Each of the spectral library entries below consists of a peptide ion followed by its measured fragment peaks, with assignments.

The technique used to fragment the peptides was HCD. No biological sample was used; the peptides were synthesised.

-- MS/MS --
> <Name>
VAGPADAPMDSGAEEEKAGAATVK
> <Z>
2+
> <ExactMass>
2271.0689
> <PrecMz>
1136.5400
Ion m/z,I(rel),assignment
115.086,8,
155.082,8,internal-GP
169.097,16,internal-PA
226.118,20,internal-AGP
284.124,35,internal-PAD
297.156,31,internal-AGPA
323.130,9,
341.146,54,internal-GPAD
344.127,11,internal-PMD
347.229,17,y_3+
355.160,14,internal-PADA
366.176,15,
368.230,10,
384.186,8,
394.168,33,
412.181,38,
418.268,14,y_4+
465.244,19,
466.227,10,
483.224,16,
493.241,34,b_6-H2O+
511.250,19,b_6+
537.268,16,
546.328,24,y_6+
554.292,17,a_7+
564.278,11,b_7-H2O+
582.281,27,b_7+
617.361,23,y_7+
745.456,17,y_8+
755.310,9,
845.901,57,y_17++
860.385,10,
874.496,12,y_9+
881.420,34,y_18++
930.397,11,
938.927,9,y_19++
997.446,10,
1003.538,13,y_10+
1022.984,26,y_21++
1051.497,38,y_22++
1051.995,55,y_22++ isotope
1074.441,10,
1087.001,10,y_23++
1088.025,9,
1104.531,9,
1127.525,15,prec-H2O++
1128.043,13,prec-NH3++
1132.584,8,y_11+
1143.566,24,
1145.475,9,
1260.639,13,y_13+
1261.657,13,
1273.539,13,
1347.673,43,y_14+
1415.664,8,
1445.651,9,y_15-NH3+
1462.688,15,y_15+
1544.700,10,
1593.756,12,y_16+
1672.789,13,y_17-H2O+
1673.767,10,y_17-NH3+
1690.791,100,y_17+
1761.825,13,y_18+
1876.870,11,y_19+
How sure: very strong

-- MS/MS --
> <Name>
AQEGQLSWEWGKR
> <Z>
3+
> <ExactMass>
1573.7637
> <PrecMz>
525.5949
Ion m/z,I(rel),assignment
155.082,2,
159.092,3,immonium W
166.050,3,
175.119,3,y_1+
183.076,19,b_2-NH3+
186.087,4,internal-GQ
200.103,33,b_2+
241.082,2,
258.108,1,internal-QE
273.660,1,y_4++
297.119,6,internal-QEG-H2O
312.119,1,b_3-NH3+
315.130,7,internal-QEG
329.144,5,b_3+
360.236,5,y_3+
426.162,3,
428.213,2,internal-EGQL
431.222,4,y_6++
474.738,9,y_7++
490.241,1,
495.912,11,
496.246,13,
497.241,1,
501.917,4,y_12+++
508.241,2,
513.916,7,
514.248,13,
519.920,8,prec-NH3+++
531.280,12,y_8++
539.243,1,
546.315,10,y_4+
586.304,2,y_9-H2O++
586.798,3,y_9-NH3++
595.310,3,y_9++
606.300,1,
614.813,1,y_10-H2O++
615.308,3,y_10-NH3++
623.820,38,y_10++
670.326,1,
670.826,2,
675.357,8,y_5+
679.336,24,y_11-H2O++
688.341,100,y_11++
734.853,2,
743.370,2,y_12-H2O++
743.857,28,y_12-NH3++
752.371,3,y_12++
861.437,8,y_6+
948.468,14,y_7+
1061.554,5,y_8+
How sure: very strong